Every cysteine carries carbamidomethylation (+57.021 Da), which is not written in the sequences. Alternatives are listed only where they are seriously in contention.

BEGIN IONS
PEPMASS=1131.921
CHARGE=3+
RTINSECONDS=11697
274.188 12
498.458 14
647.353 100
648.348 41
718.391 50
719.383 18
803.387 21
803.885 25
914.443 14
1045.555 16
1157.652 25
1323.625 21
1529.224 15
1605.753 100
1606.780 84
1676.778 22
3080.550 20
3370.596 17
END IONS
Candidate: LEILQNGLYLIYGQVAPNANYNDVAPFEVR, probability 60%; something unlisted, probability 40%
Peak assignments:
- y2 +VR, 274.19
- y5 +PFE, 647.35
- y6 +A, 718.39
- y11, 1323.63
- y14 +PNA, 1605.75
- y14++, 803.39
- y15 +A, 1676.78
- b10, 1157.65
- y14++ M+1, 803.89

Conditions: The material is from Homo sapiens. Experimental condition: strain: OVCAR5; material: exosomes from cell culture; health: epithelial ovarian cancer; method: Q Exactive LC-MS/MS. The protease here was trypsin. Fragmentation used: HCD.